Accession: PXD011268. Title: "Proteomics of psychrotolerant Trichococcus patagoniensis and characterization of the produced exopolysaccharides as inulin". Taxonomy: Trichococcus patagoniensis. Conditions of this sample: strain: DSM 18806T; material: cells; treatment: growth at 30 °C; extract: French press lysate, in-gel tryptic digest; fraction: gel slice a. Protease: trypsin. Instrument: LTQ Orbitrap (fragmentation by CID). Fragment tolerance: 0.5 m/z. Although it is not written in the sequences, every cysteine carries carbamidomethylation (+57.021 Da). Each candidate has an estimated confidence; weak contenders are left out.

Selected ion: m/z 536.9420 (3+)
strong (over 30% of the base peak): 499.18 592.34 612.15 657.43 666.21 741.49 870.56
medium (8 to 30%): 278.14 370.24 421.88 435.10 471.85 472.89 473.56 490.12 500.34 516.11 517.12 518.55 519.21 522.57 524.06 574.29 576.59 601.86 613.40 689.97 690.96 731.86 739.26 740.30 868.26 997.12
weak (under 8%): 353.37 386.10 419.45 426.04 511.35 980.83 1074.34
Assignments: [(278.14, "y_2+ +MK"), (592.34, "y_5+ +GKE"), (739.26, "y_6+ +F"), (370.24, "y_6++"), (868.26, "y_7+ +Q(deam)"), (435.10, "y_7++"), (386.10, "b_3+ +RND"), (741.49, "b_6+ +LIE"), (870.56, "b_7+ +Q(deam)"), (1074.34, "b_9+ +FG"), (601.86, "b_10++ +K"), (666.21, "b_11++ +E"), (731.86, "b_12++ +M"), (574.29, "y_5-H2O+"), (490.12, "y_8-H2O++"), (657.43, "b_11-H2O++"), (499.18, "b_4+ or y_8++"), (612.15, "y_10++ or b_5+")]
First choice: RNDLIEQ(deam)FGKEMK
Confidence in the match: firm
Mods: deamidation on Q7; Calculated monoisotopic mass: 1607.7977 Da; Matched intensity: 61%; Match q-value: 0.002; Protein's organism: Trichococcus patagoniensis; Observed mass: 1607.804 Da